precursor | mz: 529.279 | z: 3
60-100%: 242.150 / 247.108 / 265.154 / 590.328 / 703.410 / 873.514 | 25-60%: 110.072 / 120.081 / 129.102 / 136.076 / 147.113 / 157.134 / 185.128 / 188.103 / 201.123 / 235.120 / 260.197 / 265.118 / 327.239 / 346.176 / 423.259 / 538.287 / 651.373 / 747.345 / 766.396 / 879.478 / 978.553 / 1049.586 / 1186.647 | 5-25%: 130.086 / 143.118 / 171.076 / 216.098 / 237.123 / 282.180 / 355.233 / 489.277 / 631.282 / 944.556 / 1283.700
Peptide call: NTSPHAVIDIDYLK
Estimated confidence: 0.99
PTMs: none | Chemical formula: C71H112N18O23 | Theoretical neutral mass: 1584.8148 Da | Intensity explained: 39% | Bonds covered: 12 of 13 | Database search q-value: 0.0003 | Source protein: MARVEL domain-containing protein (NEMVEDRAFT_v1g240137, A7RRC8) | Measured neutral mass: 1584.815 Da | Stretches of unproven order: N1-T2
Matched peaks: {"147.113": "y1", "260.197": "y2", "423.259": "y3", "538.287": "y4", "651.373": "y5", "766.396": "y6", "879.478": "y7", "978.553": "y8", "1049.586": "y9", "1186.647": "y10", "1283.700": "y11", "216.098": "b2", "129.102": "y1-H2O", "130.086": "y1-NH3", "188.103": "a2", "110.072": "imm H", "136.076": "imm Y"}

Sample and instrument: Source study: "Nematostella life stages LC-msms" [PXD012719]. Sample from Nematostella vectensis. Digestion enzyme: trypsin. MS instrument: Q Exactive. Peaks come from MaxQuant's processed lists, in which most multiply charged fragments are given as 1+.